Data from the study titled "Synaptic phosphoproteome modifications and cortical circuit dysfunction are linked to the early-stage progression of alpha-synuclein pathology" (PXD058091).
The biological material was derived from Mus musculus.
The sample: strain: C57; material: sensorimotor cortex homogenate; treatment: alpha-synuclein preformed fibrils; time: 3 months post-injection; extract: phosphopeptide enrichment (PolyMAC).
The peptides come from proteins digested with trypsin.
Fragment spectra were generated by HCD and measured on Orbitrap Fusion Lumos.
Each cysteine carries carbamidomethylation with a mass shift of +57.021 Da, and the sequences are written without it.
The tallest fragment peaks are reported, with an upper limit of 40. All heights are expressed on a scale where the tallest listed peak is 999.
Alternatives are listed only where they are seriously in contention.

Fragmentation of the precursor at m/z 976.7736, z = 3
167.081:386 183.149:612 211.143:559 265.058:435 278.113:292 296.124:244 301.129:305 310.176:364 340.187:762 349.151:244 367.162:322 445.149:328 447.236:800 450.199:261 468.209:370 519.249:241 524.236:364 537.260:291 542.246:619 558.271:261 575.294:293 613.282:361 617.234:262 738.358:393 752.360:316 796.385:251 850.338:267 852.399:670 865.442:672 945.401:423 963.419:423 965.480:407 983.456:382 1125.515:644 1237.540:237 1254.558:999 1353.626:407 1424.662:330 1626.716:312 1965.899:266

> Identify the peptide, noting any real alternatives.
PS(+79.97)PTATSQLPLESDAVECLNYQHYK, secure

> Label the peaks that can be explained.
310.18: y(2)
447.24: y(3)
575.29: y(4)
738.36: y(5)
852.40: y(6)
965.48: y(7)
1125.52: y(8)
1254.56: y(9)
1353.63: y(10)
1424.66: y(11)
1626.72: y(13)
1965.90: y(16)
983.46: y(16)++
265.06: b(2)
850.34: b(8)
963.42: b(9)
558.27: y(4)-NH3
1237.54: y(9)-NH3
167.08: b(2)-H3PO4
445.15: b(4)-H2O
617.23: b(6)-H2O
752.36: b(8)-H3PO4
865.44: b(9)-H3PO4
945.40: b(9)-H2O
183.15: LP-CO internal
211.14: LP internal
278.11: NY internal
301.13: HY internal
340.19: PLE internal
542.25: PLESD internal
613.28: PLESDA internal